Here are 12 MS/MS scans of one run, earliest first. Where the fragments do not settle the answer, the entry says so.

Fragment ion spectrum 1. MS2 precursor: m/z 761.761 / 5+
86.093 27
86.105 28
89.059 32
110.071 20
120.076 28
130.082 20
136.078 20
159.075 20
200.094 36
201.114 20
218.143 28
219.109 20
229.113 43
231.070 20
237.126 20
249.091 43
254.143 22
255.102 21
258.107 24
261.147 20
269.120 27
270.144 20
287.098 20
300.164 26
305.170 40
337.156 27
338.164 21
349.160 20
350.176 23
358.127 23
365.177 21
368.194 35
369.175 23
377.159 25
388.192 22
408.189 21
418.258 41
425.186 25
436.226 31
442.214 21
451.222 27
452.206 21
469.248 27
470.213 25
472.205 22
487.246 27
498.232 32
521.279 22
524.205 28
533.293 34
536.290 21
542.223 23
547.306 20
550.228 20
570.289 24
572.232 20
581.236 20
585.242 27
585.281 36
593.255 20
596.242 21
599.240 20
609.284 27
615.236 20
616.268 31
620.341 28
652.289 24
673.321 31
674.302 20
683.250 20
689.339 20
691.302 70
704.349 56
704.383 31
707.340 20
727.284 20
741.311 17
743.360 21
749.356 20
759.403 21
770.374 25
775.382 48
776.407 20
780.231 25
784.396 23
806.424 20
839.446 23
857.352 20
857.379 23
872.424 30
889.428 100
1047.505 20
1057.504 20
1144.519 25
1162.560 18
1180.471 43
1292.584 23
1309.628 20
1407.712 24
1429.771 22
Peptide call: QASVTM[+15.9949]GPSGN[+0.9840]GGAAGAFLDAALAQHVFNSANAGNDLSAK, 85%
Molecular formula: C160H250N48O58S
Protein match: Hop family adhesin AlpB (alpB, A0A7K1P1C6)
Organism: Helicobacter pylori
Explained peaks:
ion	m/z
imm(L/I)	86.093
imm(H)	110.071
y1-NH3	130.082
b2	200.094
y2-NH3	201.114
y2	218.143
DAA internal	258.107
b3-H2O	269.120
GND internal	287.098
y3	305.170
AQH internal	337.156
AGND internal	358.127
b4-H2O	368.194
b4-NH3	369.175
y8^2	388.192
y4	418.258
y9-H2O^2	436.226
b5-H2O	469.248
b5-NH3	470.213
y10-NH3^2	472.205
b5	487.246
y5	533.293
b6-CH4SO	570.289
b6-H2O	616.268
b7-H2O	673.321
b7-NH3	674.302
b7	691.302
y7	704.349
b8-H2O	770.374
y8	775.382
b9-H2O	857.379
y17^2	872.424
y9	889.428
y11	1047.505
y21^2	1057.504
y12-NH3	1144.519
y14	1407.712

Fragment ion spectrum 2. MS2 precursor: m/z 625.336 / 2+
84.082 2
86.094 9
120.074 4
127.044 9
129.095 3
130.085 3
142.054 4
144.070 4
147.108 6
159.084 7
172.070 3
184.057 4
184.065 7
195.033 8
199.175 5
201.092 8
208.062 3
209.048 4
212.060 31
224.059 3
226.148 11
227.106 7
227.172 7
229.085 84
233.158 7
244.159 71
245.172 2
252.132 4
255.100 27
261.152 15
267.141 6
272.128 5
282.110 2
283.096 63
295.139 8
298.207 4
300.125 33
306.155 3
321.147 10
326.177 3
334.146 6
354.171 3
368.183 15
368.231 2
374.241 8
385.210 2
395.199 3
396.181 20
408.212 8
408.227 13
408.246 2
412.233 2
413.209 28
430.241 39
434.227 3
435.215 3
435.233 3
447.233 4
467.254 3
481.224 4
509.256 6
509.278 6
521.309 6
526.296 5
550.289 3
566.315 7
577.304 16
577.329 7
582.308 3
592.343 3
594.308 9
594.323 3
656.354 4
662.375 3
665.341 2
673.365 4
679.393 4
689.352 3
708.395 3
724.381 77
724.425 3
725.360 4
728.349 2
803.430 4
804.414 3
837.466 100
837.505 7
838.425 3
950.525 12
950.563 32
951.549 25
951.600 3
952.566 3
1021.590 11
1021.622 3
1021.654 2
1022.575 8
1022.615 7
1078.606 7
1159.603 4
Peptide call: [+57.0215]-NGAILFFWPK, 65%
Explained peaks:
ion	m/z
imm(K-NH3)	84.082
imm(L/I)	86.094
y1-NH3	130.085
a1	144.070
y1	147.108
b1	172.070
IL-CO internal	199.175
a2	201.092
b2-NH3	212.060
y2-H2O	226.148
IL internal	227.172
b2	229.085
y2	244.159
a3	272.128
b3-H2O	282.110
b3-NH3	283.096
FF internal	295.139
AIL internal	298.207
b3	300.125
FW-CO internal	306.155
FW internal	334.146
y5-NH3^2	354.171
ILF internal	374.241
a4	385.210
b4-H2O	395.199
b4-NH3	396.181
LFF internal	408.227
y3-H2O	412.233
b4	413.209
y3	430.241
y7-NH3^2	467.254
FFW internal	481.224
b5-NH3	509.278
ILFF internal	521.309
b5	526.296
y4	577.304
LFFW internal	594.308
b6-NH3	656.354
b6	673.365
y5	724.381
b7-NH3	803.430
y6	837.466
y7	950.563
y8	1021.590
y9	1078.606

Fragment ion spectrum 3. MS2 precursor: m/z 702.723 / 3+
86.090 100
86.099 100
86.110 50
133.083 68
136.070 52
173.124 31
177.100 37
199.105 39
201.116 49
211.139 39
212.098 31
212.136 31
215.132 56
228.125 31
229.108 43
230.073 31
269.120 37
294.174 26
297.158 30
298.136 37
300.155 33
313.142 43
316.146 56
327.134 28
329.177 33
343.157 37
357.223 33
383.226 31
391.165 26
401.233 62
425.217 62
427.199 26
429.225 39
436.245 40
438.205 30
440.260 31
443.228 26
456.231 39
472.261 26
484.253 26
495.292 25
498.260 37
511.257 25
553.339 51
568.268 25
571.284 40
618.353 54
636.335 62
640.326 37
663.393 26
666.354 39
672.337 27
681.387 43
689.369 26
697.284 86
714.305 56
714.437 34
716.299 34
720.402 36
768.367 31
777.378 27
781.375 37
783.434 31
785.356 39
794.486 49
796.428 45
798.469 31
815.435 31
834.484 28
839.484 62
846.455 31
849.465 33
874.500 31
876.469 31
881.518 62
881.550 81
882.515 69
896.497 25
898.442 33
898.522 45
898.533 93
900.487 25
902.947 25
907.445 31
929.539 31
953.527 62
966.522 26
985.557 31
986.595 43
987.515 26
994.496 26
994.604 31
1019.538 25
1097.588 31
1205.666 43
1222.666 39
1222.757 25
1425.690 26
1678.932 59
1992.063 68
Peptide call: ISDILNDINNISLQLH[+57.0215]VK, 70%
Explained peaks:
ion	m/z
imm(L/I)	86.099
a2	173.124
b2	201.116
b3-H2O	298.136
b3	316.146
a4	401.233
b4	429.225
y3	440.260
y4	553.339
y5	681.387
y6	794.486
y14^2	839.484
y7	881.518
y7 iso1	882.515
y16^2	953.527
y8	994.604
y10-NH3	1205.666
y10	1222.666

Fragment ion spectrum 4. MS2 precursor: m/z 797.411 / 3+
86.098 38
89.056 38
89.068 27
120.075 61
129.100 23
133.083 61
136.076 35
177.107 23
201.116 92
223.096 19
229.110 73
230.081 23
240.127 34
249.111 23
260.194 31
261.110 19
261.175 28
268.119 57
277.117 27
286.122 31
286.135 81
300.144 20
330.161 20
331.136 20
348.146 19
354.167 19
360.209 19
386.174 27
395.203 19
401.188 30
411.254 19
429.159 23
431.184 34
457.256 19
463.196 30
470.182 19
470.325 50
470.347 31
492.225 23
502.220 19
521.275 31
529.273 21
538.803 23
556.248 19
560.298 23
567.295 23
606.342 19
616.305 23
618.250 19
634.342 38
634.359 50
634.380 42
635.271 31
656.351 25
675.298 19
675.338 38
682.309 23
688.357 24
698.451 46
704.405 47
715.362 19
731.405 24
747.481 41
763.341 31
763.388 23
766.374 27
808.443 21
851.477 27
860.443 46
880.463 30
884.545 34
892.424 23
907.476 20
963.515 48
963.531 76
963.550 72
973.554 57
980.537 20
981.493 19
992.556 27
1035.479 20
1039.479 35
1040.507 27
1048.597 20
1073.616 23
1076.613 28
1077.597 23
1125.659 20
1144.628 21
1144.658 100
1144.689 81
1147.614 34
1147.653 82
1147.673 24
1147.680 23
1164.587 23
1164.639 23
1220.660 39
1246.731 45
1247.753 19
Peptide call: GVVHQLITDLAVFEFSNNAM[+57.0215]K, 30% or GVVHQLITDLAVFE[+57.0215]FSNNAMK, 10%
The doubt is over which residue is modified.
Explained peaks (top candidate):
ion	m/z
imm(L/I)	86.098
a2	129.100
b5	521.275
b10^2	538.803
b6	634.359
b7	747.481
y13-NH3^2	763.341
b9	963.531
b10	1076.613
b11	1147.653
b12	1246.731
b12 iso1	1247.753

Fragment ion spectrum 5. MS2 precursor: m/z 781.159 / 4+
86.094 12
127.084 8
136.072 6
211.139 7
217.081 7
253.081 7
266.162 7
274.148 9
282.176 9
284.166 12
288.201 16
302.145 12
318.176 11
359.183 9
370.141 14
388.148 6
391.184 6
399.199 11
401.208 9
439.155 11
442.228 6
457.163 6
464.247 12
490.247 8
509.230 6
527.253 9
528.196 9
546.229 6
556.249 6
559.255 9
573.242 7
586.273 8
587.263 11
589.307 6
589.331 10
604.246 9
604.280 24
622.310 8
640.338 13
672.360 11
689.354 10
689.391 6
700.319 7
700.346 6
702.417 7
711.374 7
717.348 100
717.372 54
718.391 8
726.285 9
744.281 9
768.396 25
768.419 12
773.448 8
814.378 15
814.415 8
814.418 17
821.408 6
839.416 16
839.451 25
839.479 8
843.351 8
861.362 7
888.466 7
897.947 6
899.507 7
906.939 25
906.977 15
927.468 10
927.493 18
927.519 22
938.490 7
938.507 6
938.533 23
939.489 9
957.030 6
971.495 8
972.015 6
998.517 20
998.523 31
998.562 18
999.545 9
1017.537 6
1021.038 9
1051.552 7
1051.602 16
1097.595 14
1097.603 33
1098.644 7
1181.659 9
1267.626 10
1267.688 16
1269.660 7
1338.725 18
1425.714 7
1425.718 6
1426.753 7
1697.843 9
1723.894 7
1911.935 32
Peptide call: [+57.0215]-APYTDLPIAVLVNGGSASASEIVAGALQDHK, 70%
Explained peaks:
ion	m/z
imm(L/I)	86.094
y2-H2O	266.162
y2	284.166
y3	399.199
ASEI internal	401.208
b4	490.247
y4-H2O	509.230
y4	527.253
b5-H2O	587.263
y5-H2O	622.310
y5	640.338
b6-H2O	700.319
y6	711.374
y7	768.396
y8-H2O	821.408
y8	839.451
y19-NH3^2	897.947
y9	938.507
y30^3	998.523
b9	999.545
y10	1051.602
y23^2	1097.595
y12	1267.688
y13	1338.725
y14	1425.718
y18	1697.843

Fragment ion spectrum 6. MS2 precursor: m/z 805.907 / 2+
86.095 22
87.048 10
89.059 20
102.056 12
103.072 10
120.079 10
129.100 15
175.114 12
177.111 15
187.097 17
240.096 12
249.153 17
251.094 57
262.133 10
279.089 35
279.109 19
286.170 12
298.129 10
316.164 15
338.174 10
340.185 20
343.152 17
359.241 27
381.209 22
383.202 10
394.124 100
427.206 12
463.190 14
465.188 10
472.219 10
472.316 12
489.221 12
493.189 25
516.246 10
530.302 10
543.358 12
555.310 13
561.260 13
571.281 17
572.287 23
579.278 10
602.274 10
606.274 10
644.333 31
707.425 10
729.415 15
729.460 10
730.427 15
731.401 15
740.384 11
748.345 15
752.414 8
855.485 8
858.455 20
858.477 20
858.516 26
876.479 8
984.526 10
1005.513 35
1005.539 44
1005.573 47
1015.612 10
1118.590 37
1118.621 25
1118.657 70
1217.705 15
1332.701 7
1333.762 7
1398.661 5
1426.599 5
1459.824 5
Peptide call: DYDVLFEE[+57.0215]AIALR, 70%
Explained peaks:
ion	m/z
imm(L/I)	86.095
imm(E)	102.056
imm(F)	120.079
y1	175.114
a2	251.094
b2	279.089
y3	359.241
b3	394.124
a4	465.188
y4	472.316
b4	493.189
y5	543.358
b5	606.274
y6	729.415
y6 iso1	730.427
y7	858.477
y8	1005.539
y9	1118.621
y10	1217.705
y11	1332.701

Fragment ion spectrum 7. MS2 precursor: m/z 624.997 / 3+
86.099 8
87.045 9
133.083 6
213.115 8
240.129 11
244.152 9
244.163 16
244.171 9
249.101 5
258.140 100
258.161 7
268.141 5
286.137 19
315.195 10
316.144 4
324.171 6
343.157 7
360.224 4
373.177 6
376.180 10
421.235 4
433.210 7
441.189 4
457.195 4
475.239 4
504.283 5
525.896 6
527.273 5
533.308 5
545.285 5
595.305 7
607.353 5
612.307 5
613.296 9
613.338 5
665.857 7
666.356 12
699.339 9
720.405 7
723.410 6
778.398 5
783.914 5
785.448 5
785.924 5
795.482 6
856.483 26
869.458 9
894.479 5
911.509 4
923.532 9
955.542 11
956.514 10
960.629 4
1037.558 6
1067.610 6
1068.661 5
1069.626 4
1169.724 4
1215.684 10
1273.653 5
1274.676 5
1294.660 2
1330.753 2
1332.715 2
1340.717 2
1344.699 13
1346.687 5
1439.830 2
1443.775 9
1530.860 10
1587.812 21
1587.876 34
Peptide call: [+57.0215]-DLGSLDFIVHSVAFAPK, 50% or D[+57.0215]LGSLDFIVHSVAFAPK, 15%
The doubt is over which residue is modified.
Explained peaks (top candidate):
ion	m/z
y2	244.163
a2	258.140
b2	286.137
y3	315.195
VHS internal	324.171
b3	343.157
FIV internal	360.224
GSLD internal	373.177
LDF internal	376.180
y5	533.308
b11-H2O^2	612.307
y12^2	665.857
y15-H2O^2	785.448
y15-NH3^2	785.924
y8	856.483
y9	955.542
y10	1068.661
y11	1215.684
y12	1330.753
b12	1340.717
y13	1443.775
y14	1530.860
y15	1587.876

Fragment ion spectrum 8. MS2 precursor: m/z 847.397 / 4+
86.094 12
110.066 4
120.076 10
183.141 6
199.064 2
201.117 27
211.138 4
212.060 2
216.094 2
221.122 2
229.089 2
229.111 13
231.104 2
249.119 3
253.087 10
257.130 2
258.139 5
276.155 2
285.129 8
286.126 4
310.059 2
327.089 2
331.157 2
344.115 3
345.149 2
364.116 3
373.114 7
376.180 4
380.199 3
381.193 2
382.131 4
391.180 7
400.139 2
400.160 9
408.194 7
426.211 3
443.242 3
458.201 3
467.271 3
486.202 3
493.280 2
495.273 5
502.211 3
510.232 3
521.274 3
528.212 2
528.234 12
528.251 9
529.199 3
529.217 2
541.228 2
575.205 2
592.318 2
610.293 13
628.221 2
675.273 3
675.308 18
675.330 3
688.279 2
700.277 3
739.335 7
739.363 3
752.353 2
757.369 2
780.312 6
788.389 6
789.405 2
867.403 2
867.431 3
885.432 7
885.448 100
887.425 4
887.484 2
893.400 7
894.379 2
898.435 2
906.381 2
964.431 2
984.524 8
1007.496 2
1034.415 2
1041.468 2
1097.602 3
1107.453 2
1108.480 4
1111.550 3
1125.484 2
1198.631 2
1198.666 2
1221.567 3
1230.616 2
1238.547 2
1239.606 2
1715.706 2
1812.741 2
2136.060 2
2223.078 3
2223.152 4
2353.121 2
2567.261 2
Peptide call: DIFTNNDC[+57.0215]AIGNVHPC[+57.0215]DIMTLVPIFHDEK via the M+1 peak, 75% or DIFTNN[+0.9840]DC[+57.0215]AIGNVHPC[+57.0215]DIMTLVPIFHDEK, 5% or DIFTN[+0.9840]NDC[+57.0215]AIGNVHPC[+57.0215]DIMTLVPIFHDEK, 5%
Explained peaks (top candidate):
ion	m/z
imm(L/I)	86.094
a2	201.117
TN internal	216.094
NN internal	229.089
b2	229.111
FT internal	249.119
y2-H2O	258.139
y2	276.155
FH internal	285.129
NND internal	344.115
PC[+57.0215]D internal	373.114
b3	376.180
HDE internal	382.131
y3	391.180
FHD internal	400.160
GNVH internal	408.194
y7^2	443.242
PC[+57.0215]DI internal	486.202
PIFH internal	495.273
y4-H2O	510.232
y4	528.234
FHDE internal	529.199
PIFHD internal	610.293
y5	675.308
b6-NH3	688.279
PIFHDE internal	739.335
y6	788.389
y6 iso1	789.405
y7-H2O	867.431
y7	885.448
b16-NH3^2	906.381
y8	984.524
b9-NH3	1034.415
y9	1097.602
y19^2	1111.550
y10	1198.631
b11	1221.567

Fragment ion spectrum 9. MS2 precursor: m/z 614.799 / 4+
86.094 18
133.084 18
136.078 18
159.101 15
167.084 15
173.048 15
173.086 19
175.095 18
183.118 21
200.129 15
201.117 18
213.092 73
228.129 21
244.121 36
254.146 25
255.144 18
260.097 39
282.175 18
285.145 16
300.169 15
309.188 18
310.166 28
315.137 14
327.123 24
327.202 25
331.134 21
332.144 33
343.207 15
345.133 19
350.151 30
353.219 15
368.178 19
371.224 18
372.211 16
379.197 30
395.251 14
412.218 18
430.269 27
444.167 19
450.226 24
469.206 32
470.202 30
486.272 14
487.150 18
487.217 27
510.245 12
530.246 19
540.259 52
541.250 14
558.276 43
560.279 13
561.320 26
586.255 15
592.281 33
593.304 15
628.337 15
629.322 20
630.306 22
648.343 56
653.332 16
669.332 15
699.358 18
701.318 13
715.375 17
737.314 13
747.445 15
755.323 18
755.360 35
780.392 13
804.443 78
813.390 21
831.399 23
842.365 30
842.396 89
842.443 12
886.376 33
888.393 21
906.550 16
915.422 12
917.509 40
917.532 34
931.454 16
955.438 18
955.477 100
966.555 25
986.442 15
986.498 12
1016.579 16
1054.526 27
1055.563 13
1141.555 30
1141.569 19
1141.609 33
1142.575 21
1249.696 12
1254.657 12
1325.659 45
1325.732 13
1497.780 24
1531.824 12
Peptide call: QVVC[+57.0215]AASDGATAALSVISYLEHH[+57.0215], 85%
Molecular formula: C105H166N30O36S
Protein match: Thioredoxin reductase (trxB, P56431)
Organism: Helicobacter pylori
Explained peaks:
ion	m/z
imm(L/I)	86.094
imm(Y)	136.078
y1	213.092
b2	228.129
b3-H2O	309.188
b3-NH3	310.166
b3	327.202
y2-H2O	332.144
y2	350.151
ALSV internal	371.224
b4-H2O	469.206
b4-NH3	470.202
b4	487.217
b5-H2O	540.259
b5-NH3	541.250
b5	558.276
y4	592.281
b6	629.322
y5-H2O	737.314
y5	755.360
y15-H2O^2	804.443
y15^2	813.390
b8	831.399
y6	842.365
b9	888.393
y7	955.477
y8	1054.526
y9	1141.569
y9 iso1	1142.575
y10	1254.657
y11	1325.659
y13	1497.780

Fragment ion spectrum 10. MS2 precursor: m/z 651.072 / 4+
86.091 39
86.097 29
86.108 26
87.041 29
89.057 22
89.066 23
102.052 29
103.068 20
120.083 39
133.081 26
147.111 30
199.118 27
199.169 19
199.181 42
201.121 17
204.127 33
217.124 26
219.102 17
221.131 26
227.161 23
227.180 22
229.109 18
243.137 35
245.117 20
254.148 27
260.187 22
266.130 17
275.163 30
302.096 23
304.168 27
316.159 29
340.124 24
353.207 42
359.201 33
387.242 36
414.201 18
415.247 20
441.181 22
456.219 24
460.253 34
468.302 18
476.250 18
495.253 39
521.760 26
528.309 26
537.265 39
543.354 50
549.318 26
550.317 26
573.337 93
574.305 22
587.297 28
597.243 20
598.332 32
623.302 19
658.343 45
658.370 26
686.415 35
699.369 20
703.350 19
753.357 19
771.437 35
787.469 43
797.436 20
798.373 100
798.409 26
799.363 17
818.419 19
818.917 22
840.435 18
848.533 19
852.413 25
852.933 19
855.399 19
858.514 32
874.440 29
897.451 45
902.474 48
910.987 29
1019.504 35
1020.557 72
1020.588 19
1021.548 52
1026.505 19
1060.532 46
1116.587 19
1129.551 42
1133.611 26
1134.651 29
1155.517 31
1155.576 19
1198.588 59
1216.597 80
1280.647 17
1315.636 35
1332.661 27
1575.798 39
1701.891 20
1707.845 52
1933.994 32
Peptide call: AQLHHAIMSASSVIEEVFND[+57.0215]FAK, 40% or AQLHHAIMSASSVIEEVFNDFAK[+57.0215], 30%
The doubt is over which residue is modified.
Explained peaks (top candidate):
ion	m/z
imm(L/I)	86.097
imm(E)	102.052
imm(F)	120.083
y1	147.111
y2-NH3	201.121
b9^2	495.253
b10-H2O^2	521.760
y4	537.265
b11^2	574.305
b5	587.297
b6	658.343
b7	771.437
y6	798.373
y6 iso1	799.363
b16^2	852.933
y7	897.451
b8	902.474
y8	1026.505
b10	1060.532
b11-H2O	1129.551
y9	1155.517
b12-H2O	1216.597
b13-H2O	1315.636
b15	1575.798
b18-NH3	1933.994

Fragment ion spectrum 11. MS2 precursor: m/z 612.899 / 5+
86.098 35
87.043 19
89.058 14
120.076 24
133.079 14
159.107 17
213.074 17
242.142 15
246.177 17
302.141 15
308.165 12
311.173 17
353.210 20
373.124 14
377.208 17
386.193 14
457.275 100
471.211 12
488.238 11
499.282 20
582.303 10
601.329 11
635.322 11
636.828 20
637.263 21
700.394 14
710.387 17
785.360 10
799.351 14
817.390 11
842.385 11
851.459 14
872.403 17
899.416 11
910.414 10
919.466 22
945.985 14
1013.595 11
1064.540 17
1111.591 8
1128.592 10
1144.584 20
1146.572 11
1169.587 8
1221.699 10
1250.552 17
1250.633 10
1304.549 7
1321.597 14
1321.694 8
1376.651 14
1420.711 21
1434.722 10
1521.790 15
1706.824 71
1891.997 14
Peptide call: SVDMGFFSGIQLAGETFQSTLRDDPNVK via the M+1 peak, 80% or SVDMGFFSGIQ[+0.9840]LAGETFQSTLRDDPNVK, 10%
A deamidated peptide is hard to tell from a heavier isotope of the unmodified one.
Explained peaks (top candidate):
ion	m/z
imm(L/I)	86.098
a2	159.107
y2	246.177
b3	302.141
PNV internal	311.173
y4	457.275
y11^2	636.828
b6	637.263
y12^2	710.387
y17^2	945.985
y10	1144.584
y15	1706.824

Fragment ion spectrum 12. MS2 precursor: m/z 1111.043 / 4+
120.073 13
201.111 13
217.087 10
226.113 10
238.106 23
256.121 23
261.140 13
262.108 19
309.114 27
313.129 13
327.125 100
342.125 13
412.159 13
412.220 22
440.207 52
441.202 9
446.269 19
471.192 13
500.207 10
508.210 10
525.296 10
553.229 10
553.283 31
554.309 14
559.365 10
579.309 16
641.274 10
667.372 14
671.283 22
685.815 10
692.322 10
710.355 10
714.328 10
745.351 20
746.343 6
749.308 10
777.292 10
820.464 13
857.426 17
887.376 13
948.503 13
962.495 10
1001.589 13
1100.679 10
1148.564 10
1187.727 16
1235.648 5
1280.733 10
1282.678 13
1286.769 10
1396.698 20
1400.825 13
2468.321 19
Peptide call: FSQNSQGFSGFNFSNFAHEDLDM[+15.9949]TTTLNVSVLDTLLGNKK via the M+1 peak, 45% or FSQNSQGFSGFN[+0.9840]FSNFAHEDLDM[+15.9949]TTTLNVSVLDTLLGNKK, 5% or FSQNSQGFSGFNFSN[+0.9840]FAHEDLDM[+15.9949]TTTLNVSVLDTLLGNKK, 5%
A deamidated peptide is hard to tell from a heavier isotope of the unmodified one.
Explained peaks (top candidate):
ion	m/z
y4	446.269
y5	559.365
b6	692.322
b7	749.308
y9	1001.589
y10	1100.679
y11	1187.727
y12	1286.769
y13	1400.825

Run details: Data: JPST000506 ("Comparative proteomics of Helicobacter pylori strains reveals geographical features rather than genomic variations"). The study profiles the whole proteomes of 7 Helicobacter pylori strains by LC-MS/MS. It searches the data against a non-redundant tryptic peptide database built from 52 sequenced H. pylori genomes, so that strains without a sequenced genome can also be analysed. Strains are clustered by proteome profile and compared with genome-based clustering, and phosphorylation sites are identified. Conditions of this sample: organism: Helicobacter pylori. Cleaved with trypsin.